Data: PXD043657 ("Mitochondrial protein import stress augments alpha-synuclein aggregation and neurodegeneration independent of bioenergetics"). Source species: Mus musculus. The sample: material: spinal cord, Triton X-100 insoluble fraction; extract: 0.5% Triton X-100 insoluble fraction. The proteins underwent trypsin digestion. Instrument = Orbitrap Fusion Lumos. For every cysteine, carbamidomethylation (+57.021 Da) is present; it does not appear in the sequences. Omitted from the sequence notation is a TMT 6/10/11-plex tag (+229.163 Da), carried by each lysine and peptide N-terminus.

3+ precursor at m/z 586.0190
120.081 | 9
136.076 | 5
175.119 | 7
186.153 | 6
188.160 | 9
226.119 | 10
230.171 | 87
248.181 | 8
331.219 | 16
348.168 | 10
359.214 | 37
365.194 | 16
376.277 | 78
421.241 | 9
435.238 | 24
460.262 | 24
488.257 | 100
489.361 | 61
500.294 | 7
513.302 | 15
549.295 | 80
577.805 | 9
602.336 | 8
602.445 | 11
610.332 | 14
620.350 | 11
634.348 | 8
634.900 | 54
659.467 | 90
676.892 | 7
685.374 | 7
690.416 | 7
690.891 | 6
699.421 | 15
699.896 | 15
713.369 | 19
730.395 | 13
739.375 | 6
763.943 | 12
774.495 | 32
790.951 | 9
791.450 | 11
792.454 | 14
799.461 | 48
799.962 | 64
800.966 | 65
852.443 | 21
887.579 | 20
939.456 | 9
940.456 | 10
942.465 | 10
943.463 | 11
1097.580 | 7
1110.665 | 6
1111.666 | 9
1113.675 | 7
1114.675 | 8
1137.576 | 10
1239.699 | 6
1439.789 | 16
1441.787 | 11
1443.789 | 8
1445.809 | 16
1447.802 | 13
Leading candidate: EEPQRLDGLLK
Posterior probability: 99%
Modifications: only the fixed ones; Mass error: +3.2 ppm; Share of listed intensity explained: 62%; Cleavages seen: 9 of 10; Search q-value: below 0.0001; From protein: SRC kinase signaling inhibitor 1 (Srcin1, Q9QWI6); Position in protein: 870-880; Residues the ladder does not order: P3-Q4
Fragment assignments: y1+ +K (376.277) | y2+ +L (489.361) | y3+ +L (602.445) | y4+ +G (659.467) | y5+ +D (774.495) | y6+ +L (887.579) | y9++ +PQR (634.900) | y10++ +E (699.421) | b1+ +E (359.214) | b2+ +E (488.257) | b4+ +PQ (713.369) | b5++ +R (435.238) | b7+ +LD (1097.580) | b7++ (549.295) | b8++ +G (577.805) | b9++ +L (634.348) | b10++ +L (690.891) | y10-H2O++ (690.416) | b5-NH3+ (852.443) | b8-NH3+ (1137.576) | a1+ (331.219) | a2+ (460.262) | a4+ (685.374) | PQ internal (226.119) | PQRLD internal (610.332) | intact tag (230.171)